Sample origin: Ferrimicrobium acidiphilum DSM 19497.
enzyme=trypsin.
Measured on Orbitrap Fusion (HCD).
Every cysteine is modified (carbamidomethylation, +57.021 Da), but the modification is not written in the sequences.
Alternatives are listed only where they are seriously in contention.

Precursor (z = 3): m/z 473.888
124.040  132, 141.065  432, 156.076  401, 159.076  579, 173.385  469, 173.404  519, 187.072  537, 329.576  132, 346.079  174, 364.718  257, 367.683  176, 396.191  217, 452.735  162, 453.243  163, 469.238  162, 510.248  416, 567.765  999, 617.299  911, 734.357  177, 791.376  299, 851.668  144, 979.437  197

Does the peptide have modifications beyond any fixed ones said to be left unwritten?
No, none to report.

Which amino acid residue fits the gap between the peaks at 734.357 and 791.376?
The interval measures 57.019 and matches glycine (G), residue mass 57.021.

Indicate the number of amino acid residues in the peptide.
The peptide has 13 residues.

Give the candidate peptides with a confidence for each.
GEVDDLGHQIEAH
Confidence: 0.99
Other contenders: -

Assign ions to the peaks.
| m/z | ion |
|---|---|
| 156.076 | y1 |
| 469.238 | y4 |
| 734.357 | y6 |
| 367.683 | y6++ |
| 791.376 | y7 |
| 396.191 | y7++ |
| 452.735 | y8++ |
| 510.248 | y9++ |
| 567.765 | y10++ |
| 617.299 | y11++ |
| 187.072 | b2 |
| 159.076 | a2 |

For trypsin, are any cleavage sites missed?
No site was missed.